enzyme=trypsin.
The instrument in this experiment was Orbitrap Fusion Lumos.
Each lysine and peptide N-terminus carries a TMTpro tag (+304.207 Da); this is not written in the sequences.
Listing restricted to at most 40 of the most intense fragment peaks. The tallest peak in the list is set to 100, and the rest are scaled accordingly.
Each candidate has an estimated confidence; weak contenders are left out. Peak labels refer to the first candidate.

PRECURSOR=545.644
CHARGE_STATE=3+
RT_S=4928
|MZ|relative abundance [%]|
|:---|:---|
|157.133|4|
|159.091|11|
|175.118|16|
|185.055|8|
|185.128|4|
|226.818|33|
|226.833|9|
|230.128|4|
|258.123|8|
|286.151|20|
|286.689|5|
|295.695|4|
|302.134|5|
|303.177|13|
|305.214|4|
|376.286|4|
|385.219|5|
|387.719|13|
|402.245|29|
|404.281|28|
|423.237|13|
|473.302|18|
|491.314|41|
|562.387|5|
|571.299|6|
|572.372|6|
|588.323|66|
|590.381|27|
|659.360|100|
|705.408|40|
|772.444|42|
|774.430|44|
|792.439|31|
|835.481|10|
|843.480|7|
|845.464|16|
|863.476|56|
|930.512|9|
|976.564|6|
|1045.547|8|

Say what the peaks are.
659.360 y5+ | 588.323 y4+ | 863.476 b6+ | 774.430 b5-H2O+ | 772.444 y6+ | 491.314 b2+ | 705.408 b4+ | 792.439 b5+ | 402.245 y3+ | 404.281 b1+ | 590.381 b3+ | 286.151 y2-NH3+ | 473.302 b2-H2O+ | 845.464 b6-H2O+ | 175.118 y1+ | 303.177 y2+ | 159.091 immonium W | 835.481 a6+ | 930.512 y8+ | 258.123 internal AW | 1045.547 y9+ | 843.480 y7+ | 572.372 b3-H2O+ | 571.299 y4-NH3+ | 976.564 b7+ | 302.134 internal SVD | 562.387 a3+ | 385.219 y3-NH3+ | 185.128 internal AL | 305.214 intact tag | 376.286 a1+ | 230.128 internal AW-CO | 157.133 internal AL-CO

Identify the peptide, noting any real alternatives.
VSVDSALAWVQR - confident

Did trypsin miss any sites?
Missed cleavages: none.